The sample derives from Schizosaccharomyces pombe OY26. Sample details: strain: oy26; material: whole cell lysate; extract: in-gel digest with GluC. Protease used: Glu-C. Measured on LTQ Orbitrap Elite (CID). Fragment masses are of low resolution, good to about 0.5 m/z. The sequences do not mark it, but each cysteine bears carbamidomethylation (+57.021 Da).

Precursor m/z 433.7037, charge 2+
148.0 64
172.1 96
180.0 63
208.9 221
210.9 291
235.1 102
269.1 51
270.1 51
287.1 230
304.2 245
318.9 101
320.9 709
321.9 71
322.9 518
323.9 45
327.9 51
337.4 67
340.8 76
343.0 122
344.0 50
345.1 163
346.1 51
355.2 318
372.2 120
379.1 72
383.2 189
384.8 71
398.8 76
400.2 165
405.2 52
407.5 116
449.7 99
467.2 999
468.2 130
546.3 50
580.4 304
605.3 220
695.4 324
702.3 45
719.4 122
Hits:
1. GNDLYRE, high, 99%
Elemental formula: C36H55N11O14 | Precursor error: -0.2 ppm | Cleavages seen: 6 of 6 | Organism: Schizosaccharomyces pombe
Assigned peaks:
| m/z | ion |
|---|---|
| 148.0 | y1 |
| 172.1 | b2 |
| 269.1 | b3-H2O |
| 287.1 | b3 |
| 304.2 | y2 |
| 372.2 | a4 |
| 383.2 | b4-NH3 |
| 400.2 | b4 |
| 405.2 | y6(2+) |
| 467.2 | y3 |
| 468.2 | y3 iso1 |
| 546.3 | b5-NH3 |
| 580.4 | y4 |
| 695.4 | y5 |
| 702.3 | b6-NH3 |
| 719.4 | b6 |